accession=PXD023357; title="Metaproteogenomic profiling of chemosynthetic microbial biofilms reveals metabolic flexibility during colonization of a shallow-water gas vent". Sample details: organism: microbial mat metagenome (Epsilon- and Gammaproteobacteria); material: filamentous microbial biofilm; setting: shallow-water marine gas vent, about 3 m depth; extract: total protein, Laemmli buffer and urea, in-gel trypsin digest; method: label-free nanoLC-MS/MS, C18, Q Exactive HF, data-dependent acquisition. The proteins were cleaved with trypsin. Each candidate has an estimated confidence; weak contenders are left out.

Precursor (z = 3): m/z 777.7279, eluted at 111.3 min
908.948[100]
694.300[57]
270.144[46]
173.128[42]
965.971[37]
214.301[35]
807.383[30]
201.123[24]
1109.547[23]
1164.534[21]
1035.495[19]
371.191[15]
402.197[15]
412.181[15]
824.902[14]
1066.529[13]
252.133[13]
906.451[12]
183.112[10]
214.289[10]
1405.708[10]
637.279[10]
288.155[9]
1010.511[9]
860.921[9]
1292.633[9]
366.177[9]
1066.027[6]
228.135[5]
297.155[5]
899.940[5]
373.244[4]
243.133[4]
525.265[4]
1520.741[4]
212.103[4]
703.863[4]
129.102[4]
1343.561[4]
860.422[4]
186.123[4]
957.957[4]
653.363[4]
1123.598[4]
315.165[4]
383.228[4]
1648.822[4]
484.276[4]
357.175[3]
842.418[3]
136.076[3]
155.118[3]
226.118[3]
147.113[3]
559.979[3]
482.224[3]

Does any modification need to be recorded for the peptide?
Yes, namely carbamidomethylation on C19 and carbamidomethylation on C20.

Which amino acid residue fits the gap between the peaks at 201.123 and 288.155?
Measured gap 87.032 versus residue mass 87.032: a match to serine (S).

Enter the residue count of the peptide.
Length: 22 residues.

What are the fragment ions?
[(129.102, "y1-H2O"), (147.113, "y1"), (173.128, "a2"), (183.112, "b2-H2O"), (201.123, "b2"), (212.103, "internal NP"), (226.118, "internal PAG"), (228.135, "internal IN"), (270.144, "b3-H2O"), (288.155, "b3"), (297.155, "internal PAGA"), (315.165, "internal SIN"), (357.175, "internal GADL"), (383.228, "b4-H2O"), (402.197, "internal SSIN"), (412.181, "internal PAGAD"), (525.265, "internal PAGADL"), (637.279, "y5"), (694.300, "y6"), (807.383, "y7"), (824.902, "y15²⁺"), (860.422, "y16²⁺"), (899.940, "y17-H2O²⁺"), (906.451, "y8"), (908.948, "y17²⁺"), (965.971, "y18²⁺"), (1035.495, "y9"), (1066.027, "y20²⁺"), (1066.529, "y20²⁺ isotope"), (1109.547, "y21²⁺"), (1164.534, "y10"), (1292.633, "y11"), (1405.708, "y12"), (1520.741, "y13")]

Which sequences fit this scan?
#1 ISSINPAGADLKEEVIGGC[+57.0215]C[+57.0215]IK	almost certain, 99%

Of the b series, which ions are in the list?
b2 and b3.

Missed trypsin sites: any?
Yes, 1; the enzyme did not cut after K12.